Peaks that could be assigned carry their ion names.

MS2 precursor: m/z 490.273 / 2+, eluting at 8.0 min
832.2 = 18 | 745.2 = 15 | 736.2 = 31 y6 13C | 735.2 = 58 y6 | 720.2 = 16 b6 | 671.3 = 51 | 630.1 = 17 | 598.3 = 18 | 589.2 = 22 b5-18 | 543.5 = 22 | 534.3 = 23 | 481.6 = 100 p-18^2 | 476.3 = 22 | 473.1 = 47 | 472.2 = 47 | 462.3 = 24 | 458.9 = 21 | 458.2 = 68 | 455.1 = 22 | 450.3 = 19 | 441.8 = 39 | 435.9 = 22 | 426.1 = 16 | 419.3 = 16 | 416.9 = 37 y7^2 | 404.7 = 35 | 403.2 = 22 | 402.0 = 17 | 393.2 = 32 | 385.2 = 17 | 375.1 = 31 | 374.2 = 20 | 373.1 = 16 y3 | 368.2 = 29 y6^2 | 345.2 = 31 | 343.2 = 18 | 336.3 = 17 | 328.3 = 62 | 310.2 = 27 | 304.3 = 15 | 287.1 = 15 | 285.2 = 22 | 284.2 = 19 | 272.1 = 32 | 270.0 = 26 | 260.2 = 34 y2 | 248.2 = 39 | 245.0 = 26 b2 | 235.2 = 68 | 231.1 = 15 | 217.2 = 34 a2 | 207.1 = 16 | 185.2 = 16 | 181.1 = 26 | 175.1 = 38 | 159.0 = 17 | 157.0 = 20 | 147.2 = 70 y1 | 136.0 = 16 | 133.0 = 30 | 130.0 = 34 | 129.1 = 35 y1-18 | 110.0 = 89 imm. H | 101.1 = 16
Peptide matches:
  M(+15.99)PPQHIIK (confidence 0.95)
Explained intensity: 31%
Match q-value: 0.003
Protein: Neuron navigator 1 (NAV1, Q8NEY1)
Residues: 1427-1434
Protein's organism: Homo sapiens
Measured neutral mass: 978.531 Da
Stretches of unproven order: P3-H5

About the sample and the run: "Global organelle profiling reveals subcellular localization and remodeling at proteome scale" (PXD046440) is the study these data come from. The study's record names Homo sapiens and Human coronavirus OC43. Sample conditions: strain: HEK293; material: cells. Peptides were produced with trypsin as the protease. Instrument = Orbitrap Fusion Lumos; fragmentation = HCD. MS2 resolution: low (0.5 m/z tolerance).